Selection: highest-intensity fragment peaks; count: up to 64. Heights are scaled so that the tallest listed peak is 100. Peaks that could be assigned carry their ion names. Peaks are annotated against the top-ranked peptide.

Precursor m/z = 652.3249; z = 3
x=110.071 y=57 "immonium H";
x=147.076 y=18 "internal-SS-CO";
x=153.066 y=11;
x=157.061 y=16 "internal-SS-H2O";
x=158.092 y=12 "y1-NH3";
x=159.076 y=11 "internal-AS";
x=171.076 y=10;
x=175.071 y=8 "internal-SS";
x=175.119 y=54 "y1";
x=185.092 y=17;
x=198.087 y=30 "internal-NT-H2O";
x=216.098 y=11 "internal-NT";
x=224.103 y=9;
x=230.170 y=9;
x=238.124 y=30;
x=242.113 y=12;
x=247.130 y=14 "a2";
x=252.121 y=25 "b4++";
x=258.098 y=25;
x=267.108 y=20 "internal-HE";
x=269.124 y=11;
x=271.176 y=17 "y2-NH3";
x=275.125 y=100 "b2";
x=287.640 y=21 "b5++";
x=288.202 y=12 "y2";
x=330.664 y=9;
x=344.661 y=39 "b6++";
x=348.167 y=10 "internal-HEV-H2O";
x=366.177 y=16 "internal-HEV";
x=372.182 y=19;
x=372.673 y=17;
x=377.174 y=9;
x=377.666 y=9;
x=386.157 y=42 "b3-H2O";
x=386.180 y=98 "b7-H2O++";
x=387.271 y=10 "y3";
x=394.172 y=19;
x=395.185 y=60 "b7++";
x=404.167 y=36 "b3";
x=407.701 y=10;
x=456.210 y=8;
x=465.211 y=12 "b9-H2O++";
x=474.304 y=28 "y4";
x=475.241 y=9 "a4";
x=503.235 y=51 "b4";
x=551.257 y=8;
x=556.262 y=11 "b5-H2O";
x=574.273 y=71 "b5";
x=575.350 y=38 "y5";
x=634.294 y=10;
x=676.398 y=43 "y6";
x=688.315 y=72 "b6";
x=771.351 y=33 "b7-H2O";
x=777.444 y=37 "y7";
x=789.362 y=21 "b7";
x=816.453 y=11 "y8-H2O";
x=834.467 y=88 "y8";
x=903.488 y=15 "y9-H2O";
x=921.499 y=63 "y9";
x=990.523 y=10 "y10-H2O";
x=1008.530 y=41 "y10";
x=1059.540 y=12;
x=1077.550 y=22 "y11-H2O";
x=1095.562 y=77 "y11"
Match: HHEVANTASSSGTTTSVLR (confidence 0.99)
Chemical formula: C79H131N27O31 | Matched intensity: 85% | Cleavages seen: 17 of 18 | Protein match: Protein amalgam (Ama, P15364) | Protein positions: 275-293 | Taxon: Drosophila melanogaster | Stretches of unproven order: none

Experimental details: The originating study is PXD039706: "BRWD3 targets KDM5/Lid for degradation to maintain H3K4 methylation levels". Species sampled: Drosophila melanogaster. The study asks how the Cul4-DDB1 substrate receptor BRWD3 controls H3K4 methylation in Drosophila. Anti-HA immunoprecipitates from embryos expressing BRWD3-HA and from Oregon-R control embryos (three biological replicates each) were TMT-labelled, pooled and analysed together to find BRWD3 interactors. Conditions of this sample: material: embryos; time: 18-24 h after egg laying; extract: anti-HA immunoprecipitation; mixed conditions: BRWD3-HA IP and Oregon-R control IP, 3 replicates each. The digestion used trypsin. Instrument = Orbitrap Fusion; fragmentation = HCD.